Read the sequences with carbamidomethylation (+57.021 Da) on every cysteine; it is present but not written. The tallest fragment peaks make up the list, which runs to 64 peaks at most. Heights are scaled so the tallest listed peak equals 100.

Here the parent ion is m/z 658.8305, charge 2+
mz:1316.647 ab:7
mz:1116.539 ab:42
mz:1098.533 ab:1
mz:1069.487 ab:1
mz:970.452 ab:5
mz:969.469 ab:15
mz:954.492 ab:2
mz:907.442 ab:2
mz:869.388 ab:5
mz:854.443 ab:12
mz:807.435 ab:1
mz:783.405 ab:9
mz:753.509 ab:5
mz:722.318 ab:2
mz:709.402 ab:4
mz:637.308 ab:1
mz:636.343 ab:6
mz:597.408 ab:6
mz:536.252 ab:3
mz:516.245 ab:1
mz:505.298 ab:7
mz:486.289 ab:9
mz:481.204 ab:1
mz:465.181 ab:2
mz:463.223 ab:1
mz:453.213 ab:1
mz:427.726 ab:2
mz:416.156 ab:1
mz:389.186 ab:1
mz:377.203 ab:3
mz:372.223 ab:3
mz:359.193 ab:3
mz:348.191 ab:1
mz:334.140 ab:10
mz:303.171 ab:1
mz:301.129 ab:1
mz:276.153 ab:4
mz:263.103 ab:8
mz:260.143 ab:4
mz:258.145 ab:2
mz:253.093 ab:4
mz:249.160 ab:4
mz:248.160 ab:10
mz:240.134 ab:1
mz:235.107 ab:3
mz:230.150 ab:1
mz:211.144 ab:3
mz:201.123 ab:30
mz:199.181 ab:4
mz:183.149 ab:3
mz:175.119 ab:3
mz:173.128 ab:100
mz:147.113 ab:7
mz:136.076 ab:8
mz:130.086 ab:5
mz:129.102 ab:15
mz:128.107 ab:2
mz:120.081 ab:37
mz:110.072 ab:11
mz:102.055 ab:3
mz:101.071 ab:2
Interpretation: SIFDAFMKETK
Chance of being right: 99%
Modifications: none
Chemical formula: C60H93N13O18S
Matched intensity: 79%
Source protein: Putative Sm-like ribonucleoprotein, core (Modular protein) (NVIE_022540, A0A060HMY4)
Protein's organism: Nitrososphaera viennensis
Precursor neutral mass: 1315.646 Da
Order taken from the database: S1-I2
Peak labels: 147.113 y1+ | 248.160 y2+ | 377.203 y3+ | 505.298 y4+ | 636.343 y5+ | 783.405 y6+ | 854.443 y7+ | 427.726 y7++ | 969.469 y8+ | 1116.539 y9+ | 201.123 b2+ | 348.191 b3+ | 463.223 b4+ | 129.102 y1-H2O+ | 130.086 y1-NH3+ | 230.150 y2-H2O+ | 359.193 y3-H2O+ | 1098.533 y9-H2O+ | 516.245 b5-H2O+ | 173.128 a2+ | 1316.647 precursor+ | 235.107 int. FD-CO | 240.134 int. KE-H2O | 258.145 int. KE | 260.143 int. MK | 263.103 int. FD | 334.140 int. FDA | 389.186 int. MKE | 465.181 int. DAFM | 481.204 int. FDAF | 536.252 int. FMKE | 102.055 immonium E | 120.081 immonium F

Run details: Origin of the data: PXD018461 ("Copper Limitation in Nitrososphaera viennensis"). Sampled organism(s): Nitrososphaera viennensis EN76. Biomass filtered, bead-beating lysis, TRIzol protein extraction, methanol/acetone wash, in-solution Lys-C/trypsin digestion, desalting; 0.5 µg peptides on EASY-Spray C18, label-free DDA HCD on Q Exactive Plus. Recorded for this sample: strain: EN76; material: cells; treatment: copper limitation (TETA chelator); time: 13 days; extract: TRIzol protein extract. Proteins were digested with trypsin. Spectrometer: Q Exactive Plus. The peak lists were processed by MaxQuant, which moves fragments of known charge to their 1+ m/z.